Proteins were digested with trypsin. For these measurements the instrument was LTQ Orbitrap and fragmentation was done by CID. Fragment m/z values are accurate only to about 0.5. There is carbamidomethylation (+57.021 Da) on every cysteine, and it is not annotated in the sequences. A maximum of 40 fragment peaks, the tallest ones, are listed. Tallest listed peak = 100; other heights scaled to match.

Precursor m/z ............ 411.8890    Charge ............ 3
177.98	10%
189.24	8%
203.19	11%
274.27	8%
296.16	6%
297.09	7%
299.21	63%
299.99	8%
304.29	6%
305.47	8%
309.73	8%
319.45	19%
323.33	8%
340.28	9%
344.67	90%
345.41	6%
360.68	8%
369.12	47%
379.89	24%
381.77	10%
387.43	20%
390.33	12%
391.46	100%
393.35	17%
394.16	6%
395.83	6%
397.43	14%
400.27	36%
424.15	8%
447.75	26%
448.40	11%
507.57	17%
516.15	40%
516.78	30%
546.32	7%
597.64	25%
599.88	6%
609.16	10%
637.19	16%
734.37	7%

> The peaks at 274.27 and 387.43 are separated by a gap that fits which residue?
The interval measures 113.16 and matches leucine or isoleucine (L/I), residue mass 113.08.

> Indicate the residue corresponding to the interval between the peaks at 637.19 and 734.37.
Difference 97.18, in line with proline (P) (residue mass 97.05).

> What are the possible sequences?
TTHCHPILVR (confident, 99%)

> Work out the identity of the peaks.
203.19: b2; 274.27: y2; 299.21: y5(2+) or y7(3+); 319.45: b5(2+); 340.28: b3; 344.67: y8(3+); 387.43: y3; 424.15: b7(2+); 447.75: y7(2+); 516.15: y8(2+); 597.64: y5; 637.19: b5; 734.37: b6

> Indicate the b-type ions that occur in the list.
b2, b3, b5, b6 and b7.

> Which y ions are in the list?
y2, y3, y5, y7 and y8.

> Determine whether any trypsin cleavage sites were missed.
No missed sites.